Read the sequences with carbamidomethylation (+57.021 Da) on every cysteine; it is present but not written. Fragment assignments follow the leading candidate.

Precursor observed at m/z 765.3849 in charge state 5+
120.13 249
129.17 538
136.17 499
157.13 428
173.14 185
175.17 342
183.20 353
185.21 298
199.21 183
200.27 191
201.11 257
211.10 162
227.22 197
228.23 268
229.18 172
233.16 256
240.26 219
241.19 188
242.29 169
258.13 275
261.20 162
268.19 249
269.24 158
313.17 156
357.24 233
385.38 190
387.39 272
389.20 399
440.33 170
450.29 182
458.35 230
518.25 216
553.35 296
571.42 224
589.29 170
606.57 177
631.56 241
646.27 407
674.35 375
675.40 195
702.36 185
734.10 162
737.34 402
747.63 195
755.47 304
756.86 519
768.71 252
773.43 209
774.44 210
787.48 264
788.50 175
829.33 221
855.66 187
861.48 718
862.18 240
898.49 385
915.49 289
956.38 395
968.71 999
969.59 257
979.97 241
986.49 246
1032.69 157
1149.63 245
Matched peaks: y(16) 2+ = 968.71; y(21) 3+ = 861.48; imm. Y = 136.17; y(1)-H2O = 157.13; b(4) = 389.20; y(24) 3+ = 956.38; y(5) = 674.35; y(1) = 175.17; b(8)-H2O = 755.47; y(7) = 915.49; b(3)-H2O = 258.13; y(6) = 787.48; imm. F = 120.13; y(8) = 986.49; y(25) 3+ = 979.97; y(7) 2+ or b(5)-H2O = 458.35; b(8) = 773.43; y(5) M+1 = 675.40; b(7) = 702.36; y(3) = 450.29; y(6) M+1 = 788.50; b(6) = 589.29; y(17) 2+ = 1032.69
Possible sequences:
#1 TSSLSILAIAGVEPYQEKPGEEYMNEAQLSHFKR: 90%
Calculated mass: 3821.8934 Da; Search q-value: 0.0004; Measured neutral mass: 3821.888 Da

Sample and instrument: The sample: organism: Salmonella enterica serovar Typhimurium; material: cells; medium: M9CA medium with glucose. The peptides come from proteins digested with trypsin. Source instrument: Orbitrap Fusion Lumos. Fragments were measured at unit resolution, so match them within 0.5 m/z.